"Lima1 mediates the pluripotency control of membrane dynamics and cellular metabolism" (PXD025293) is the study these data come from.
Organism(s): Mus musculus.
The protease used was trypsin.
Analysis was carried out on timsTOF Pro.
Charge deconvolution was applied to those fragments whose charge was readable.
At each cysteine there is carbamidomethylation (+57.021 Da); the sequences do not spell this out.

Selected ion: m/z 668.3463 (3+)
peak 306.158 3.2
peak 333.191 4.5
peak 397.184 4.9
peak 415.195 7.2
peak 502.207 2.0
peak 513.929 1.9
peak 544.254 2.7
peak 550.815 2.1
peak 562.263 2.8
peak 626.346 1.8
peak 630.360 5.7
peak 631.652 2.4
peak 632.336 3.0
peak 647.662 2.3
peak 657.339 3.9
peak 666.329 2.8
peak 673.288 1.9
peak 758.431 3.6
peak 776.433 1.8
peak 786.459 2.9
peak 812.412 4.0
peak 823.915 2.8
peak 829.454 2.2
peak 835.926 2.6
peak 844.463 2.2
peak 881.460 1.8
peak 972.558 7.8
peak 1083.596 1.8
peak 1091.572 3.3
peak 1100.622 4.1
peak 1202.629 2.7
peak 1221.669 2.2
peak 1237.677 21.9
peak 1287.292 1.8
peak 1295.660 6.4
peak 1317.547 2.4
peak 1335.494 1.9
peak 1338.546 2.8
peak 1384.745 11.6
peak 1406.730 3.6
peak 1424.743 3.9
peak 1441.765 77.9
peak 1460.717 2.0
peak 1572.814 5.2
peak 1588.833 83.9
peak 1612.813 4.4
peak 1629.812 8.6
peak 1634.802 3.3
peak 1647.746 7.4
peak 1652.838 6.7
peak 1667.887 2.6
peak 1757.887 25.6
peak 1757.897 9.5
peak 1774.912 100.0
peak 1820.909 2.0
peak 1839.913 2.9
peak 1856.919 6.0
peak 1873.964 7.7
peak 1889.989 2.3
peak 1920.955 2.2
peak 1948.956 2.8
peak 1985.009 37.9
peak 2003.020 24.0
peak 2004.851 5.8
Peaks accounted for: {"y2": 333.191, "y5": 630.360, "y6": 786.459, "y8": 972.558, "y9": 1100.622, "y9++": 550.815, "y10": 1237.677, "y11": 1384.745, "y12": 1441.765, "y13": 1588.833, "y14": 1774.912, "b3": 415.195, "b4": 562.263, "b14++": 835.926, "b15": 1856.919, "y9-NH3": 1083.596, "y12-NH3": 1424.743, "y14-NH3": 1757.887, "b3-H2O": 397.184, "b4-H2O": 544.254, "b14-H2O": 1652.838, "parent": 2003.020}
Potential peptides: {"EVWFGFHQSVRPSLWK": "99%"}
Calculated monoisotopic mass: 2002.0214 Da | Error: -2.1 ppm | Bond coverage: 11 of 15 | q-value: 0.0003 | Source protein: Protein argonaute-2 (Ago2, Q8CJG0) | Position in protein: 198-213 | Taxon: Mus musculus | Measured neutral mass: 2002.017 Da | Residues the ladder does not order: E1-V2, S9-V10, P12-L14